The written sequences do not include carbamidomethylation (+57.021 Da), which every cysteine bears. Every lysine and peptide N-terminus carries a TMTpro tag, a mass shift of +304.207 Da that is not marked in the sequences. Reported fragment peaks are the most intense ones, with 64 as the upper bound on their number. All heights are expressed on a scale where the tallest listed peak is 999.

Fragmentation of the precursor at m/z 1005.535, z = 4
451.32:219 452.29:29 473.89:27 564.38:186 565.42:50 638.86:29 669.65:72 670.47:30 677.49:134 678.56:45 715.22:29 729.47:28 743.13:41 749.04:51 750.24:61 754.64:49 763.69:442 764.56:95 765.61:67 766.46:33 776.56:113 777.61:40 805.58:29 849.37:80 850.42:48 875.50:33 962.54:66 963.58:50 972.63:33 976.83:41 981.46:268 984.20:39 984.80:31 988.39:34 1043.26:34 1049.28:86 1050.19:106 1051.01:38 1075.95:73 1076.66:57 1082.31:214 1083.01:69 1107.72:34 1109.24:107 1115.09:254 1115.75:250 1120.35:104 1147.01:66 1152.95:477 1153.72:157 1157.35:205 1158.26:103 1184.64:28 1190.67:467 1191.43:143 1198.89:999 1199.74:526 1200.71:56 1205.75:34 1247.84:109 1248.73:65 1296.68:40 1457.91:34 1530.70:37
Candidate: DMSPLSETEMALGKDVT[Phospho]PPPETEVVLIK (0.75) or DMS[Phospho]PLSETEMALGKDVTPPPETEVVLIK (0.05)
These differ only in where the modification sits.
From protein: Microtubule-associated protein 4 (MAP4, P27816)
Protein's organism: Homo sapiens
Precursor neutral mass: 4018.111 Da
Fragment matches, taking the likeliest candidate:
1198.89 b17-H3PO4(2+)
763.69 y11(2+)
981.46 p-H3PO4(4+)
451.32 y1
564.38 y2
677.49 y3
776.56 y4
1247.84 b17(2+)
1050.19 b14(2+)
565.42 y2 M+1
678.56 y3 M+1
777.61 y4 M+1
1205.75 y16(2+)
1107.72 b15(2+)
1457.91 b21(2+)
875.50 y5
452.29 y1 M+1

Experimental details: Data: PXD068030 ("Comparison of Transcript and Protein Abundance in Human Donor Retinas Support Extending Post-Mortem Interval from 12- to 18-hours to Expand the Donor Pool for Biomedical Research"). The sample material stems from Homo sapiens. Experimental condition: material: retina (macular punch inferior to fovea); mixed in multiplex: post-mortem interval 12 h and 18 h, 7 donors; fraction: high pH fraction 24% acetonitrile. Proteolytic enzyme: trypsin. The instrument in this experiment was Orbitrap Eclipse; ions were fragmented by CID. Fragment m/z values are accurate only to about 0.5.